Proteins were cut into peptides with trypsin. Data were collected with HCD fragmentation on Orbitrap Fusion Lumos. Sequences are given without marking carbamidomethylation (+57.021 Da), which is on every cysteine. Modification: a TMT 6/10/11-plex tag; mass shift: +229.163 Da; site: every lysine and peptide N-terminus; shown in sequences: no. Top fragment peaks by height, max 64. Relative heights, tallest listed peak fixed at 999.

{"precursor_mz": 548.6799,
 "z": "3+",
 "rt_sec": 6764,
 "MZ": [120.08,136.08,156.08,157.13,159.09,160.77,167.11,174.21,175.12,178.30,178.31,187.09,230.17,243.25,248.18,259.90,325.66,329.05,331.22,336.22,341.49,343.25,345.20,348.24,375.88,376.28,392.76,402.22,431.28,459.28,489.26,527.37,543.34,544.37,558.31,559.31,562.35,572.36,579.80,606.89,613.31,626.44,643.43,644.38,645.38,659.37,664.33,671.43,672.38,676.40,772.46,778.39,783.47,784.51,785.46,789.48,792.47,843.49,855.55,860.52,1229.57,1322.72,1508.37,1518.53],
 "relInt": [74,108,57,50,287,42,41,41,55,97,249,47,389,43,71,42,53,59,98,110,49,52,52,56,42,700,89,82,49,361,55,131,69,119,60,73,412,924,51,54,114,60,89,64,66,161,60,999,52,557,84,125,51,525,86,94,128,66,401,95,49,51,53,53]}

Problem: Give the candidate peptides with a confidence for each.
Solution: TQLVLAINWK (0.99)

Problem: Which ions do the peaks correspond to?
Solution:
376.28,y1
562.35,y2
676.40,y3
789.48,y4
860.52,y5
331.22,b1
459.28,b2
572.36,b3
671.43,b4
784.51,b5
855.55,b6
659.37,y3-NH3
772.46,y4-NH3
843.49,y5-NH3
431.28,a2
544.37,a3
643.43,a4
159.09,imm W
230.17,tag ion